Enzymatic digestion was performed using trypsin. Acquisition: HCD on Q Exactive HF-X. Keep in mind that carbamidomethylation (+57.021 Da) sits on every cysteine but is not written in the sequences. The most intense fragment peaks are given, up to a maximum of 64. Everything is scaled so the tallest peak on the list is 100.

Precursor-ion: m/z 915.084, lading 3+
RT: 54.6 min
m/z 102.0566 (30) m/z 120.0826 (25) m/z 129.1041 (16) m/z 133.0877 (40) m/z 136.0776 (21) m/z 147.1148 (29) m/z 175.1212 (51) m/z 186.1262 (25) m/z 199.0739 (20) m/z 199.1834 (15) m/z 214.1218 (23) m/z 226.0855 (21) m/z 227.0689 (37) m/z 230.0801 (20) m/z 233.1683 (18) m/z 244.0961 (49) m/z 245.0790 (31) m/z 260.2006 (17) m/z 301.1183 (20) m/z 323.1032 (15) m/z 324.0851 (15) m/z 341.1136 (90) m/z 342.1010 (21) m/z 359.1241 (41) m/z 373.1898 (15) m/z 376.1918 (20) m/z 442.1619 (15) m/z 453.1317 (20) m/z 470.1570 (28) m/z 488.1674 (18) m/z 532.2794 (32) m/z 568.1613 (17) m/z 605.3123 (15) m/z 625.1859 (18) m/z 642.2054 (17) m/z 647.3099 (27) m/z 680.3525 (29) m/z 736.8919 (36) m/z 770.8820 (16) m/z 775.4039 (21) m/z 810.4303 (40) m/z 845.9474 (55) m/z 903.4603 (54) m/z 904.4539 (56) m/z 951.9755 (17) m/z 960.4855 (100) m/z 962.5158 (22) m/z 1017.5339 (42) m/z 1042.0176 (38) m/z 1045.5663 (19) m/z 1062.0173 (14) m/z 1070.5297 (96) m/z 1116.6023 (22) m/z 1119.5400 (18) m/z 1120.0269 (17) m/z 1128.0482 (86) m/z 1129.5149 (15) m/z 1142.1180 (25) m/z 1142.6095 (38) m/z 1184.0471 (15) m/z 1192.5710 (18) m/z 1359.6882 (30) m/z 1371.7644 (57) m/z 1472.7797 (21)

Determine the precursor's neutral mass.
Using (m/z − 1.00728) × 3, the mass is 2742.230 Da.

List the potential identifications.
EDNEDGYDDAFLNEVIEKDEIDR, probability 0.99

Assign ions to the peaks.
ion	m/z
b3-H2O	341.1136
y7	904.4539
y14++	845.9474
y15++	903.4603
y1	175.1212
internal-NE	244.0961
y8	1017.5339
b3	359.1241
y13++	810.4303
b2-H2O	227.0689
y12++	736.8919
y4	532.2794
b2	245.0790
y11	1359.6882
a1	102.0566
y11++	680.3525
b4-H2O	470.1570
y5	647.3099
F immonium	120.0826
y9	1116.6023
internal-NE-H2O	226.0855
b3-NH3	342.1010
y6	775.4039
Y immonium	136.0776
y12	1472.7797
internal-DN	230.0801
b4	488.1674
y19-NH3++	1120.0269
y16-H2O++	951.9755
b6-H2O	642.2054
y20-H2O++	1184.0471
y18-H2O++	1062.0173

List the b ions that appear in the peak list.
b2, b3 and b4.

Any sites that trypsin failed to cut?
1, after K18.